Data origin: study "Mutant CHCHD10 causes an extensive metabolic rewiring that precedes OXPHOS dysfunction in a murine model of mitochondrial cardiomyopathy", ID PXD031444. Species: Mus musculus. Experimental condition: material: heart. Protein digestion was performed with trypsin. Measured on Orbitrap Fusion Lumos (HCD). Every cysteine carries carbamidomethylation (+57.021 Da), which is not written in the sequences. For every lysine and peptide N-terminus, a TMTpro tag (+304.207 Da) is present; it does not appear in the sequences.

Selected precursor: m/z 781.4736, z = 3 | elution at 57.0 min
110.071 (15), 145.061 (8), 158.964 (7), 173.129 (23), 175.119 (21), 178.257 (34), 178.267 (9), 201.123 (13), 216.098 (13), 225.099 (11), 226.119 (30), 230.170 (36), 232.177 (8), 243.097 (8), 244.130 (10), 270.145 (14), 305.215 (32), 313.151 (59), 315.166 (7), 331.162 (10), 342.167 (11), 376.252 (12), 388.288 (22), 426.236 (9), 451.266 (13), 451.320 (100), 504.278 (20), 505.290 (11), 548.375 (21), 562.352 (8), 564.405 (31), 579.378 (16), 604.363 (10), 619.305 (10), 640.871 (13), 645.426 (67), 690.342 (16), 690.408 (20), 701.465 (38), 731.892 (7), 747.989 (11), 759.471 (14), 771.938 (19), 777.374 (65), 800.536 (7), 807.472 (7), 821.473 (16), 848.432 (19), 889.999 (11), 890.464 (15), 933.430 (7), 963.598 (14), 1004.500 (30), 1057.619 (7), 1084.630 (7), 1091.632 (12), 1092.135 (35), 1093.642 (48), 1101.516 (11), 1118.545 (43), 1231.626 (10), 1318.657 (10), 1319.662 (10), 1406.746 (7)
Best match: AEVEDKVYVHLK, 90%
Formula: C89[13C]21H179N19[15N]6O29
Monoisotopic mass: 2341.3827 Da
Mass error: +6.9 ppm
Protein: Ceruloplasmin (Cp, Q61147)
Protein positions: 99-110
Neutral mass: 2341.399 Da
Fragment annotation: Imm-H 110.071; tag ion 305.215; b1 376.252; y1 451.320; b2 505.290; y2 564.405; b3 604.363; b6 2+ 640.871; b7 2+ 690.408; y3 701.465; y7 2+ 747.989; b8 2+ 771.938; y4 800.536; b9 2+ 821.473; b5 848.432; b10 2+ 889.999; y5 963.598